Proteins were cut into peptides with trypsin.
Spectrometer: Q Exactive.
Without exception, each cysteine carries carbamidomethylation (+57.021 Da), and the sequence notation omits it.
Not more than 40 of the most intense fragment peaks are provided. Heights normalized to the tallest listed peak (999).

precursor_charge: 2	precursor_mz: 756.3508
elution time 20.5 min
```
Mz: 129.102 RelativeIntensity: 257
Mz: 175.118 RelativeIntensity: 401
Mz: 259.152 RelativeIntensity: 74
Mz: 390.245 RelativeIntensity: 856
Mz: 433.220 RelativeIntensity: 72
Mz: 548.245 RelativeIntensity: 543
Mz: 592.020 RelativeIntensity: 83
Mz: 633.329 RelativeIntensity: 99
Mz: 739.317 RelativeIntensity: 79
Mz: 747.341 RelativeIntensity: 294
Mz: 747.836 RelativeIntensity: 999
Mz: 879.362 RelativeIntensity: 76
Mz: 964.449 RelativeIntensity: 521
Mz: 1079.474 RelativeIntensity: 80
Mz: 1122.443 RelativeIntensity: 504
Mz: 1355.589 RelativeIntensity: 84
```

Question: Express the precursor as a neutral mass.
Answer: 1510.687 Da, found by subtracting 1.00728 from the m/z and multiplying the difference by 2.

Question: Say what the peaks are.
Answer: 175.118: y1, 390.245: y3, 633.329: y5, 964.449: y8, 1079.474: y9, 1355.589: y11, 433.220: b3, 548.245: b4, 879.362: b7, 1122.443: b9, 747.341: prec-H2O++, 747.836: prec-NH3++

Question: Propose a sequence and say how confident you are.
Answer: RFEDMAEQDKSR, very strong

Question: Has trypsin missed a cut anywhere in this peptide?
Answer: Cleavage did not occur after R1 and K10; the total is 2.

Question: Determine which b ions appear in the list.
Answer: b3, b4, b7 and b9.